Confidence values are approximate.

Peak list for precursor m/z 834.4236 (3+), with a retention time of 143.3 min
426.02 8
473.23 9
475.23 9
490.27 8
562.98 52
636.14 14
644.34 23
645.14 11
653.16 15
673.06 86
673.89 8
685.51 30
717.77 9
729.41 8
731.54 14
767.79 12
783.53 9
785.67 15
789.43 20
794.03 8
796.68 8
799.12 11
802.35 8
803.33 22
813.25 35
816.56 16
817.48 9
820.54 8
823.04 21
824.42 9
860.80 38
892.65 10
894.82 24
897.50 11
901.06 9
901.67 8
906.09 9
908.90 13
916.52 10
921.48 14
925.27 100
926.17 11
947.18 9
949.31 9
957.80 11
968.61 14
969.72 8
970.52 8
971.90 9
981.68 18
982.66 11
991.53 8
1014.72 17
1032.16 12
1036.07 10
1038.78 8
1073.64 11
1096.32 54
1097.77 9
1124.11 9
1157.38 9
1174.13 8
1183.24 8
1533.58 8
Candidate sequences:
  FYDNIEDM[Oxidation]IGYRPWPLVK[TMT6plex] [90%]
PTMs: oxidation on M8 and a TMT 6/10/11-plex tag on K18
Monoisotopic mass: 2500.2664 Da
Matched intensity: 54%
Cleavages seen: 14 of 17
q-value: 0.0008
Organism: Homo sapiens
Precursor neutral mass: 2500.249 Da
Fragment assignments:
426.02 8 b3
473.23 9 ?
475.23 9 y2
490.27 8 ?
562.98 52 y7 2+
636.14 14 ?
644.34 23 ?
645.14 11 ?
653.16 15 b5
673.06 86 y9 2+
673.89 8 ?
685.51 30 y4
717.77 9 ?
729.41 8 y10 2+
731.54 14 ?
767.79 12 b12 2+
783.53 9 ?
785.67 15 y17 3+
789.43 20 ?
794.03 8 y11-H2O 2+
796.68 8 ?
799.12 11 ?
802.35 8 ?
803.33 22 y11 2+
813.25 35 ?
816.56 16 ?
817.48 9 ?
820.54 8 ?
823.04 21 ?
824.42 9 ?
860.80 38 y12 2+
892.65 10 ?
894.82 24 ?
897.50 11 b7
901.06 9 ?
901.67 8 ?
906.09 9 ?
908.90 13 b14 2+
916.52 10 ?
921.48 14 ?
925.27 100 y13 2+
926.17 11 ?
947.18 9 ?
949.31 9 ?
957.80 11 b15 2+
968.61 14 y6
969.72 8 y6 iso1
970.52 8 ?
971.90 9 ?
981.68 18 y14 2+
982.66 11 ?
991.53 8 ?
1014.72 17 ?
1032.16 12 ?
1036.07 10 ?
1038.78 8 y15 2+
1073.64 11 ?
1096.32 54 y16 2+
1097.77 9 ?
1124.11 9 ?
1157.38 9 b9
1174.13 8 ?
1183.24 8 ?
1533.58 8 b12

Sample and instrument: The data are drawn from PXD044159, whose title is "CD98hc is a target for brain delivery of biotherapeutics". Sample origin: Homo sapiens. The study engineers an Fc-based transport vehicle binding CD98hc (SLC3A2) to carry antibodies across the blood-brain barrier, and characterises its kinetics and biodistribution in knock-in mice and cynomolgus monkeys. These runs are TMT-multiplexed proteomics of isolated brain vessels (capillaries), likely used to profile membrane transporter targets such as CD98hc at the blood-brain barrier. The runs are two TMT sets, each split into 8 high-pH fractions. The peptides come from proteins digested with trypsin. Which instrument and fragmentation? Orbitrap Fusion and CID. Fragment tolerance: 0.5 m/z.